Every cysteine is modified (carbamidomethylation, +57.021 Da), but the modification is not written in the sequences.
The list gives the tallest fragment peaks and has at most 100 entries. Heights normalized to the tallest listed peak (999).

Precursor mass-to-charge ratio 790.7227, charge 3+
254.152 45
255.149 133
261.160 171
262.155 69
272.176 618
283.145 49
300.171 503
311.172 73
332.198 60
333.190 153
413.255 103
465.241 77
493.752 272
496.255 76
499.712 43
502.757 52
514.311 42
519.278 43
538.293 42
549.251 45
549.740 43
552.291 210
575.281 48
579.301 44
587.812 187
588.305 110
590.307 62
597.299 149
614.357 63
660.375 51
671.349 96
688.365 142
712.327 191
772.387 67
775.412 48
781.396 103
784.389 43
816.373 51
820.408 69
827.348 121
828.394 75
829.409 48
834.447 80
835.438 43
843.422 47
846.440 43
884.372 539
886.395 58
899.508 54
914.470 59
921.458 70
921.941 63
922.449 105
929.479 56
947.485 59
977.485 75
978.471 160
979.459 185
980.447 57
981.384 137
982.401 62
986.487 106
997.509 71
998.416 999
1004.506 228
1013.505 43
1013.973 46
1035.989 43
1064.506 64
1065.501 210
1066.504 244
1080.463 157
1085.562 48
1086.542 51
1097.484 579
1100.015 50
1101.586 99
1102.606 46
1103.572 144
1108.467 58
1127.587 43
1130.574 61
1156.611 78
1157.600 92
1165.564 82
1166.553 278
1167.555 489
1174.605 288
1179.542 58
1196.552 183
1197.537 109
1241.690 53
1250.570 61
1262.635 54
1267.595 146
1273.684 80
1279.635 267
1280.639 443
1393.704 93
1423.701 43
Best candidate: LFAENLSATGVAVVNGDDTYASR
Confidence: 99%
Close rivals: -
Modifications: none
Formula: C102H160N28O37
Error: -1.5 ppm
Matched intensity: 44%
Backbone bonds with an ion: 19 of 22
Source protein: UDP-N-acetylmuramoyl-L-alanyl-D-glutamate--2,6-diaminopimelate ligase (murE, Q1D0S5)
Protein positions: 222-244
Species: Myxococcus xanthus
Observed mass: 2369.146 Da
Stretches of unproven order: L1-F2, E4-N5, S22-R23
Assignments:
| m/z | ion |
|---|---|
| 261.160 | b2 |
| 262.155 | y2 |
| 332.198 | b3 |
| 333.190 | y3 |
| 496.255 | y4 |
| 499.712 | y9^2 |
| 549.251 | y10^2 |
| 575.281 | b5 |
| 597.299 | y5 |
| 660.375 | a6 |
| 671.349 | b6-NH3 |
| 688.365 | b6 |
| 712.327 | y6 |
| 775.412 | b7 |
| 827.348 | y7 |
| 829.409 | b8-NH3 |
| 846.440 | b8 |
| 884.372 | y8 |
| 929.479 | b9-H2O |
| 947.485 | b9 |
| 981.384 | y9-NH3 |
| 986.487 | b10-H2O |
| 998.416 | y9 |
| 1004.506 | b10 |
| 1080.463 | y10-NH3 |
| 1085.562 | b11-H2O |
| 1086.542 | b11-NH3 |
| 1097.484 | y10 |
| 1103.572 | b11 |
| 1156.611 | b12-H2O |
| 1157.600 | b12-NH3 |
| 1174.605 | b12 |
| 1179.542 | y11-NH3 |
| 1196.552 | y11 |
| 1250.570 | y12-NH3 |
| 1267.595 | y12 |
| 1273.684 | b13 |
| 1423.701 | y14 |

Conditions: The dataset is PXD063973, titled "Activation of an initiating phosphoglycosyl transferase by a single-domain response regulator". In terms of species, the sample is from Myxococcus xanthus DK 1622. Proteins were subjected to digestion with trypsin. Fragment spectra were generated by HCD and measured on Orbitrap Exploris 480.